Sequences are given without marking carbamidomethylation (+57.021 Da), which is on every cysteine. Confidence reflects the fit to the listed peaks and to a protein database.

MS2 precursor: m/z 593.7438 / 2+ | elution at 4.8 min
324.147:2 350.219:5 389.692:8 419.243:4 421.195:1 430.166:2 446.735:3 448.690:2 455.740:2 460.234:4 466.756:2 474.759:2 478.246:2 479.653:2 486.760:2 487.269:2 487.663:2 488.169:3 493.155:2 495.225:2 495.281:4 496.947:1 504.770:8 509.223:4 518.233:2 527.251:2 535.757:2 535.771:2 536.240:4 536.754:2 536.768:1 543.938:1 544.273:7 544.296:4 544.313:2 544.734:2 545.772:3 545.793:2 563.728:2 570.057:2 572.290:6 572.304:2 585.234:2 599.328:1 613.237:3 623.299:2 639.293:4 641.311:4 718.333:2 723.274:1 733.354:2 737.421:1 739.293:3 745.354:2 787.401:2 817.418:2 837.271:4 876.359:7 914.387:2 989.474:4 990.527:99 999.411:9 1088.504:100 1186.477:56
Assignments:
| m/z | ion |
|---|---|
| 1186.477 | parent |
| 876.359 | y7-H3PO4 |
| 572.290 | y5-H3PO4 |
| 350.219 | b3 |
| 419.243 | b4-H3PO4 |
| 837.271 | y6 |
| 739.293 | y6-H3PO4 |
| 613.237 | y4 |
| 487.663 | y7(2+) |
| 495.225 | y8-H3PO4(2+) |
| 914.387 | b8-H3PO4 |
| 585.234 | parent-NH3(2+) |
Top hit: VLHS[+79.9663]GS[+79.9663]RDR (confidence 0.90)
Mods: phosphorylation on S4 and phosphorylation on S6 | Explained intensity: 22% | From protein: Zinc finger CCCH domain-containing protein 13 (ZC3H13, Q5T200) | Location: 1227-1235 | Taxon: Homo sapiens | Order taken from the database: V1-L2, S4-G5, S6-R9

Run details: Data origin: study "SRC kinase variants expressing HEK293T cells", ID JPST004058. The analysed material came from Homo sapiens. Recorded for this sample: strain: HEK293T; material: cell lysate; extract: TiO2 phosphopeptide enrichment; genotype: GFP only (control). The proteins underwent trypsin digestion.